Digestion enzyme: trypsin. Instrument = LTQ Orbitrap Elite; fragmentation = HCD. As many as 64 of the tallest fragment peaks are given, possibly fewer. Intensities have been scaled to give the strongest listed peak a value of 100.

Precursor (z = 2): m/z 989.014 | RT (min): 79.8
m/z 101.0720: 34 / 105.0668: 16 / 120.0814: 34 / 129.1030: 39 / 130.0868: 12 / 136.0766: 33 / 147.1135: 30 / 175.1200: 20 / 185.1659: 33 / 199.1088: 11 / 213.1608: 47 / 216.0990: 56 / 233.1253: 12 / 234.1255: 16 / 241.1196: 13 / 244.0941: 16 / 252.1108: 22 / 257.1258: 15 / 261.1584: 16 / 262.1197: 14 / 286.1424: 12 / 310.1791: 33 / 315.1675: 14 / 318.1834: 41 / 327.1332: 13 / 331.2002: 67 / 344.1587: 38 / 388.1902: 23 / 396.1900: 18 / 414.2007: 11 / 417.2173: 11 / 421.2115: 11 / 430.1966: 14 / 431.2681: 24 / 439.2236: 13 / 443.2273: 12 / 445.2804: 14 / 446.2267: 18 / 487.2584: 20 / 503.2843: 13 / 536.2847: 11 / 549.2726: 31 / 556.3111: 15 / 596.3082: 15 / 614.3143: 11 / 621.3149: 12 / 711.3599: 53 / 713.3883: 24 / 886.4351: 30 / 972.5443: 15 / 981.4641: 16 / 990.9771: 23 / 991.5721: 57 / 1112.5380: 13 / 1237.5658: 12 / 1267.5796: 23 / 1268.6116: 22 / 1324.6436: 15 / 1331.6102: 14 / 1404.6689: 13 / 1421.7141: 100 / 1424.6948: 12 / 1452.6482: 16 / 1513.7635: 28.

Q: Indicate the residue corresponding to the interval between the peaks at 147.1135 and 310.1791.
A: They sit 163.0656 apart, and that matches tyrosine (Y) (residue mass 163.0633).

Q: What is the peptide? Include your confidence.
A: IVSQQPPNNIGQYVEYK
Est. probability: 99%

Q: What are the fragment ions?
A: {"1421.7141": "y12", "711.3599": "y12^2", "213.1608": "b2", "129.1030": "y1-H2O", "344.1587": "int. SQQ", "101.0720": "immonium Q", "136.0766": "immonium Y", "185.1659": "a2", "310.1791": "y2", "147.1135": "y1", "886.4351": "y7", "556.3111": "b5", "315.1675": "int. VSQ", "439.2236": "y3", "443.2273": "int. VSQQ", "130.0868": "y1-NH3", "421.2115": "y3-H2O", "536.2847": "int. PPNNI"}

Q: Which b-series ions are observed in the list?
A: b2 and b5.

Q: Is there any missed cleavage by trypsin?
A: None.

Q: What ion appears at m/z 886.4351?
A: What appears at m/z 886.4351 is y7, namely the last 7 residues (GQYVEYK), charge 1+.